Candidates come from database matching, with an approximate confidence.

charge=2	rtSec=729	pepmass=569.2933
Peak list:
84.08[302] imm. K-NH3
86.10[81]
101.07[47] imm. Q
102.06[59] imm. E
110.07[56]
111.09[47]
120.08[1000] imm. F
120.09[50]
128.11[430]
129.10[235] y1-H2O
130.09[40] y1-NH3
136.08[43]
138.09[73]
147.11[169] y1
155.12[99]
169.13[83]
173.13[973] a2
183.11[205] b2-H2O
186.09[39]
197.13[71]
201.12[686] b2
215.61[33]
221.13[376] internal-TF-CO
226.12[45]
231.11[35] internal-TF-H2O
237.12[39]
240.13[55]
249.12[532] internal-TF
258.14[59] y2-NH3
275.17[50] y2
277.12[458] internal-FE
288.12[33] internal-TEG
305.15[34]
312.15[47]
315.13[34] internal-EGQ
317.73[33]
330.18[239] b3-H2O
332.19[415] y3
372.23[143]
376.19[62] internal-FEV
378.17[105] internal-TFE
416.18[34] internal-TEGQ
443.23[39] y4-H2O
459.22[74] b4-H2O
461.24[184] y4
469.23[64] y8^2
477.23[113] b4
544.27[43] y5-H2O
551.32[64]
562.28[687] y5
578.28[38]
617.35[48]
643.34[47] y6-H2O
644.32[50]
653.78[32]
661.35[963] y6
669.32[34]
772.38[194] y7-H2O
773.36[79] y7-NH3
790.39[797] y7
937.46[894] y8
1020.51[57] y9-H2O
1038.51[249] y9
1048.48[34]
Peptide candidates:
- VTFEVTEGQK: high
PTMs: none; Chemical formula: C50H80N12O18; Calculated mass: 1136.5714 Da; Bonds covered: 9 of 9; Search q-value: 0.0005; Neutral mass: 1136.572 Da; Order taken from the database: none

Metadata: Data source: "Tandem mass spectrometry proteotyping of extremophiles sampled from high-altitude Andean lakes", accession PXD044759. Sample conditions: organism: unclassified Chromatiaceae bacterium; strain: isolate SS13; material: cells. The proteins had been digested by trypsin. Acquisition was done on Q Exactive HF.